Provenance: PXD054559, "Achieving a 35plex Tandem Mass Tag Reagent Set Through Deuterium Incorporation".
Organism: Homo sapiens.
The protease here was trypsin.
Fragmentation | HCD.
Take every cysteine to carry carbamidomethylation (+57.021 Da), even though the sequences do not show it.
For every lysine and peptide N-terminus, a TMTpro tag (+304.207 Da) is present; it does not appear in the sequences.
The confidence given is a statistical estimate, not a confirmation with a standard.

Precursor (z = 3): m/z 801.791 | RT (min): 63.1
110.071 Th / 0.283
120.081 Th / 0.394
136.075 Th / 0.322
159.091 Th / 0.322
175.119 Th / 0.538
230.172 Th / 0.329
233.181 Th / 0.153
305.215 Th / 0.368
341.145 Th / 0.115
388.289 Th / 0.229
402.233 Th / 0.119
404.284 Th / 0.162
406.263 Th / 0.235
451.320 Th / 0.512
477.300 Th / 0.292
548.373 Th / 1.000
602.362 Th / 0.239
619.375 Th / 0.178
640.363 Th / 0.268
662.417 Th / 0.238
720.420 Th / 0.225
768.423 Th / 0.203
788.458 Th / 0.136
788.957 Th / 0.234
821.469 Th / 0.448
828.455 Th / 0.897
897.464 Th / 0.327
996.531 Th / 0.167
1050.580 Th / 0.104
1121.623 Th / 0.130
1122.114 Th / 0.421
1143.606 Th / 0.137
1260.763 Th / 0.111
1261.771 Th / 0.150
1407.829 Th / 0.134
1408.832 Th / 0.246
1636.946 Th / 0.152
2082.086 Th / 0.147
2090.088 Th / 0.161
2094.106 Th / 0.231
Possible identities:
  TAYQEVFKPENISLR	high
Modified residues: only the fixed ones; Formula: C97[13C]14H177N23[15N]4O31; Intensity explained: 48%; Cleavages seen: 10 of 14; From protein: Nonsense-mediated mRNA decay factor SMG5 (SMG5, Q9UPR3); Residues: 42-56; Neutral mass: 2402.351 Da; Stretches of unproven order: P9-E10, N11-L14
Ion assignments: 120.081 Imm-F | 136.075 Imm-Y | 175.119 y(1) | 305.215 tag ion | 341.145 int. PEN | 406.263 b(1) | 477.300 b(2) | 602.362 y(5) | 640.363 b(3) | 768.423 b(4) | 788.458 b(8)^2 | 788.957 b(8)^2 13C | 828.455 y(7) | 897.464 b(5) | 996.531 b(6) | 1143.606 b(7) | 1260.763 y(8) | 1261.771 y(8) 13C | 1407.829 y(9)